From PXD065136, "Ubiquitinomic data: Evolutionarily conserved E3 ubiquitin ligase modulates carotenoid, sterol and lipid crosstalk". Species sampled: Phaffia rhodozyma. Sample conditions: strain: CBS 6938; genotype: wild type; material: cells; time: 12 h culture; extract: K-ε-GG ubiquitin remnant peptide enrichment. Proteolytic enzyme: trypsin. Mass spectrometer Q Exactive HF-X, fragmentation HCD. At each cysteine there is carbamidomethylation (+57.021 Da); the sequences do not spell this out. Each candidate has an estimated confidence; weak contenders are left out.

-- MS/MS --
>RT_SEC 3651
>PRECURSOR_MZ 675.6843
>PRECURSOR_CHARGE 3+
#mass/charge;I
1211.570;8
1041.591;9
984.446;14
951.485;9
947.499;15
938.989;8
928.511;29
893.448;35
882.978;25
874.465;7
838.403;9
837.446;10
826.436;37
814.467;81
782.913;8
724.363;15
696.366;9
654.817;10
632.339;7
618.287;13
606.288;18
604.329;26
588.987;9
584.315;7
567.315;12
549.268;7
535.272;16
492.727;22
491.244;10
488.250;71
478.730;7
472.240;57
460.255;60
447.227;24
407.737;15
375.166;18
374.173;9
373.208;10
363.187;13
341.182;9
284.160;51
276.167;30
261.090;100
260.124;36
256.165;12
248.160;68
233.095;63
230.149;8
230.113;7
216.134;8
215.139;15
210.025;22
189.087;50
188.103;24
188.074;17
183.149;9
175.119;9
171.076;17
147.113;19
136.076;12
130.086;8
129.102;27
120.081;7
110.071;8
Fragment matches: y1 +K 147.11 | y2 +T 248.16 | y3 +D 363.19 | y4 +Q 491.24 | y5 +L 604.33 | y7 +PI 814.47 | y7(2+) 407.74 | y8 +N 928.51 | y9 +L 1041.59 | y13(2+) 782.91 | y14(2+) +S 826.44 | y15(2+) +I 882.98 | y15(3+) 588.99 | y16(2+) +E 947.50 | b2 +ME 261.09 | b3 +I 374.17 | b8 984.45 | b8(2+) 492.73 | b9(2+) +L 549.27 | b10 +N 1211.57 | b10(2+) 606.29 | b11(2+) +P 654.82 | y1-H2O 129.10 | y1-NH3 130.09 | y2-H2O 230.15 | y15-NH3(2+) 874.47 | y16-NH3(2+) 938.99 | a2 233.10 | int. SK 216.13 | int. PILQD 567.32 | immonium H 110.07
Plausible peptides:
* MEISKEEHLNPILQDTK [high, 99%]
Mods: none
Molecular formula: C87H145N23O30S
Mass error: +3.1 ppm
Matched intensity: 50%
Backbone bonds with an ion: 13 of 16
Protein: Inorganic pyrophosphatase (A0A0F7SJ82)
Residues: 58-74
Protein's organism: Phaffia rhodozyma
Measured neutral mass: 2024.031 Da